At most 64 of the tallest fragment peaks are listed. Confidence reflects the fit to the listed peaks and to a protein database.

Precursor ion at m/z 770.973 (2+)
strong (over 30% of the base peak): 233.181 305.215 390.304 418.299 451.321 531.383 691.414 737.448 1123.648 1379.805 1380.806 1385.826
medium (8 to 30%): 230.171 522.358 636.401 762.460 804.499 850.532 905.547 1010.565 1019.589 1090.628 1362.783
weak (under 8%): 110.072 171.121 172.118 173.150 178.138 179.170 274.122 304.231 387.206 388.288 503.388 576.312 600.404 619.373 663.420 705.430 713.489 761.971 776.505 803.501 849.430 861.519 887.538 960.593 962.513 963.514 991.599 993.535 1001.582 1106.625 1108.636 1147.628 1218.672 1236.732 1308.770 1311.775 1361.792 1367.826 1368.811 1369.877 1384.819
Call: [+304.2071]-IIC[+57.0215]ITNAK[+304.2071] - confident, 99%
Modified residues: a TMTpro tag on the N-terminus, carbamidomethylation on C3 and a TMTpro tag on K8; Monoisotopic mass: 1539.9304 Da; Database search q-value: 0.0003; From protein: Integrator complex subunit 13 (INTS13, Q9NVM9); Residues: 160-167; Order not shown by the fragments: none
Matched peaks: 451.32 y1+ | 522.36 y2+ | 636.40 y3+ | 737.45 y4+ | 850.53 y5+ | 1010.57 y6+ | 1123.65 y7+ | 418.30 b1+ | 531.38 b2+ | 691.41 b3+ | 804.50 b4+ | 905.55 b5+ | 1019.59 b6+ | 1090.63 b7+ | 619.37 y3-NH3+ | 993.54 y6-NH3+ | 1106.63 y7-NH3+ | 887.54 b5-H2O+ | 1001.58 b6-H2O+ | 390.30 a1+ | 503.39 a2+ | 663.42 a3+ | 776.51 a4+ | 991.60 a6+ | 761.97 p-H2O++ | 762.46 p-NH3++ | 274.12 internal IC[+57.0215] | 387.21 internal IC[+57.0215]I | 305.22 tag ion

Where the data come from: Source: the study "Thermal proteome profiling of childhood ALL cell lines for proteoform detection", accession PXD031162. The biological source of the sample is Homo sapiens. Recorded for this sample: material: cells; health: childhood B cell precursor acute lymphoblastic leukemia; extract: soluble protein after heat treatment; fraction: 57. The digest was prepared with trypsin. Fragmentation: HCD; instrument: Q Exactive HF.